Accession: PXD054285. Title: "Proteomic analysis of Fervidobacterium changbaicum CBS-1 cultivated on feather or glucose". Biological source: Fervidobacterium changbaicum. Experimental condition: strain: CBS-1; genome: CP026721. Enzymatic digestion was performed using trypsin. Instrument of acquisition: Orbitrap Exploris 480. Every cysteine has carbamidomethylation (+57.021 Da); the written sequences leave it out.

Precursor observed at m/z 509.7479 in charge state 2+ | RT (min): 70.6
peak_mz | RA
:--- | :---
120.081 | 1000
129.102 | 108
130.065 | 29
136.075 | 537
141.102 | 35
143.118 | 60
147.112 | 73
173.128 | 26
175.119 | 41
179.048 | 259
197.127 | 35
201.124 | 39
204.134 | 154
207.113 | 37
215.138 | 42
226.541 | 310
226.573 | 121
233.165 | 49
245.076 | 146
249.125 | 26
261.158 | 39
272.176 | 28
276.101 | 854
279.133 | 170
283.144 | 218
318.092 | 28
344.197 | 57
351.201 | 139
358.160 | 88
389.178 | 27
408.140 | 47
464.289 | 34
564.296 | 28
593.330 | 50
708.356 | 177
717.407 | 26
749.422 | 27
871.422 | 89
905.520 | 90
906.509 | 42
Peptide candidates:
1. FYDELFGK (prob. 0.99)
Modified residues: none | Explained intensity: 55% | Backbone bonds with an ion: 7 of 7 | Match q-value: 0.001 | Protein match: 2-C-methyl-D-erythritol 2,4-cyclodiphosphate synthase (ispF, A0AAE5XCH9) | Protein positions: 25-32 | Taxon: Fervidobacterium changbaicum | Specificity: one end was not made by the enzyme | Residues whose order the peaks leave open: none
Annotation: y1 147.112; y2 204.134; y3 351.201; y4 464.289; y5 593.330; y6 708.356; y7 871.422; y1-18 129.102; a2 283.144; LF-28 internal 233.165; DE internal 245.076; LF internal 261.158; DEL internal 358.160; YDE internal 408.140; imm. F 120.081; imm. Y 136.075